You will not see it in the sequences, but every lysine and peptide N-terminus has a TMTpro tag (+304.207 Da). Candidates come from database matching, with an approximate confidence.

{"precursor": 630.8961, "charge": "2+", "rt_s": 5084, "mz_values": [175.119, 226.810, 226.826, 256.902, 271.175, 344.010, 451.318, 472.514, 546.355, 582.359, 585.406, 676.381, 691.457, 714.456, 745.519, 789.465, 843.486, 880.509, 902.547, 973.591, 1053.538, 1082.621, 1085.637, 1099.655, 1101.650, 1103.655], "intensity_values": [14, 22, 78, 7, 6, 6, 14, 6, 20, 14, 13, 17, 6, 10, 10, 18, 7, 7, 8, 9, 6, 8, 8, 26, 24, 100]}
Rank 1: LEEILAIR, 0.99
Modified residues: only the fixed ones
Formula: C51[13C]7H102N12[15N]2O16
Calculated mass: 1259.7774 Da
Error: +0.2 ppm
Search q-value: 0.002
Source protein: 3-hydroxy-3-methylglutaryl coenzyme A reductase (Bd1627, Q6MMK1)
Residues: 401-408
Observed mass: 1259.778 Da
Order not fixed by the main ion series: none
Annotated peaks:
ion	m/z
b4	789.465
b3	676.381
y1	175.119
y5	585.406
y6	714.456
b6	973.591
b5	902.547
y7	843.486
y2-NH3	271.175

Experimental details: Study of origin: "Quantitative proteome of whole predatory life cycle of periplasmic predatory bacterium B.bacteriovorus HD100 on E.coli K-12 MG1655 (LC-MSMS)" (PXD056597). The sample comes from Bdellovibrio bacteriovorus HD100. Enzyme: trypsin. The instrument was Orbitrap Fusion Lumos.